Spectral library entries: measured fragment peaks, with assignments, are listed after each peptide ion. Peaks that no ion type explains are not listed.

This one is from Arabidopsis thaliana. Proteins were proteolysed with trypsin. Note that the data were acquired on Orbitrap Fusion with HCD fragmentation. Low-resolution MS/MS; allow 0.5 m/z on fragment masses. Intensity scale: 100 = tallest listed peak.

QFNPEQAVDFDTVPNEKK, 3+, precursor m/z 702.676
248.14	14	a2
258.15	9	b2-H2O or y2-NH3
275.23	12	y2
276.17	17	b2
308.25	10	y5^2
390.13	9	b3
469.28	11	b4-H2O
615.37	100	y5
714.37	19	y6
744.39	9	b6
797.45	12	y7-H2O or b7-H2O
815.37	22	b7
858.92	12	y15^2
930.66	21	y8
1011.50	11	b9-H2O
1192.65	23	y10
1193.59	15	y10 iso1
P(correct): 0.99

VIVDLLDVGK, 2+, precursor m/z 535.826
204.17	6	y2
213.17	51	b2
303.14	20	y3
418.23	22	y4
427.26	4	b4
531.29	13	y5
532.36	5	y5 iso1
627.32	10	y6-NH3
628.41	3	y6-NH3 iso1
644.41	25	y6
645.30	6	y6 iso1
759.38	40	y7
760.43	20	y7 iso1
858.50	100	y8
859.50	66	y8 iso1
971.60	8	y9
972.50	6	y9 iso1
P(correct): 0.99

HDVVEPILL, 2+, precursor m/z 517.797
235.10	3	b2-H2O
245.14	39	y2
253.06	17	b2
324.12	4	a3
334.18	5	b3-H2O
339.26	9	b6^2
352.15	15	b3
353.24	4	b3 iso1
451.27	21	b4
452.25	4	b4 iso1
552.30	4	a5
562.26	7	b5-H2O
580.34	100	b5
581.36	23	b5 iso1
677.39	21	b6
762.39	16	a7
772.40	8	b7-H2O
773.28	4	b7-H2O iso1
790.43	67	b7
791.46	31	b7 iso1
903.44	5	b8
P(correct): 0.99